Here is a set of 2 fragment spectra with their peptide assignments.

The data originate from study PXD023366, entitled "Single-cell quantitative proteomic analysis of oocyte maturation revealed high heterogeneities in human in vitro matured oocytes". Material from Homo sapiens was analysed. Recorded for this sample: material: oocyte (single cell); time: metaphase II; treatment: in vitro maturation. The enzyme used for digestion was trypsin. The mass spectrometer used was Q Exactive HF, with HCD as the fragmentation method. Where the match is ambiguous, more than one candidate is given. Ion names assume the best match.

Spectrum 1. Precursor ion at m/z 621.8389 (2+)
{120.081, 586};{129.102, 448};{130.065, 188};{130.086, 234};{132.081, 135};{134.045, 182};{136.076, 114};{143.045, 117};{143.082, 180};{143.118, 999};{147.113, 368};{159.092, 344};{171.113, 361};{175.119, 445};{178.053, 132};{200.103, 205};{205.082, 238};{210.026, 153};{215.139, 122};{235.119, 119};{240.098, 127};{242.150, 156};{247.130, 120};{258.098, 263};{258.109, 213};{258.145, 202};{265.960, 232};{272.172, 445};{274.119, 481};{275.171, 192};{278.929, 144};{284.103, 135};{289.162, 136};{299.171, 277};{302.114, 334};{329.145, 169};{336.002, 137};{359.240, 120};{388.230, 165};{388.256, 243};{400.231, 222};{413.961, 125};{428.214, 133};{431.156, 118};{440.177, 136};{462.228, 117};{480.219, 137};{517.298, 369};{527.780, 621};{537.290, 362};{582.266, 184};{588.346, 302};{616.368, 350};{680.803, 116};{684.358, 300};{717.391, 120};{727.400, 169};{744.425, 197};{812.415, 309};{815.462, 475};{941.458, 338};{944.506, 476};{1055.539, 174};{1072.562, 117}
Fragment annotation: y1-H2O 129.102 | y1-NH3 130.086 | a2 143.118 | y1 147.113 | b2 171.113 | y2-NH3 258.145 | y2 275.171 | b3 299.171 | int QEA 329.145 | y3 388.256 | b4 428.214 | y4 517.298 | y9-H2O++ 527.780 | y5 616.368 | y6-NH3 727.400 | y6 744.425 | y7 815.462 | y8 944.506 | y9-NH3 1055.539 | y9 1072.562
Top hit: GIQEAQVELQK - 99%
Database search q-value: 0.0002; Species: Homo sapiens

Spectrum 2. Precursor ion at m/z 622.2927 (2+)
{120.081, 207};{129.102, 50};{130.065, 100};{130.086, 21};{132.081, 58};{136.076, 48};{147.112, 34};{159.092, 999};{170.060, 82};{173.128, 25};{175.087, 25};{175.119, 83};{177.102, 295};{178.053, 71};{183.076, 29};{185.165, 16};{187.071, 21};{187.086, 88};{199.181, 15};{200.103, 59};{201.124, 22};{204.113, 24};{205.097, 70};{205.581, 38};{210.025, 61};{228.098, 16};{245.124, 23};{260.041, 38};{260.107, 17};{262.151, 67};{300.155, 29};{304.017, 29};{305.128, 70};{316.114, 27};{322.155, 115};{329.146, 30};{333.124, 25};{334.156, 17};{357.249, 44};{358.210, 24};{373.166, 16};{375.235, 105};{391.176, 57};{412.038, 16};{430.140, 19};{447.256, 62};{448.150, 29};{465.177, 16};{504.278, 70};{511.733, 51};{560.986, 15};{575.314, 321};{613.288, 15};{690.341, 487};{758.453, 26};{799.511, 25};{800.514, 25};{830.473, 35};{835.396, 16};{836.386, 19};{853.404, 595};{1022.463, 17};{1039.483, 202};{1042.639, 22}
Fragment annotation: F immonium 120.081 | Y immonium 136.076 | W immonium 159.092 | int IS-CO 173.128 | y1 175.119 | a2 177.102 | int DA 187.071 | b2-H2O 187.086 | int IS 201.124 | b2 205.097 | y2-NH3 245.124 | y2 262.151 | int DAE 316.114 | int FW 334.156 | y3-NH3 358.210 | b3-H2O 373.166 | y3 375.235 | b3 391.176 | int WYD 465.177 | y4 504.278 | y8-NH3++ 511.733 | y5 575.314 | p-H2O++ 613.288 | y6 690.341 | y7-H2O 835.396 | y7-NH3 836.386 | y7 853.404 | y8-NH3 1022.463 | y8 1039.483
Top hit: GFWYDAEISR - 99%
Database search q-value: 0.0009; Species: Homo sapiens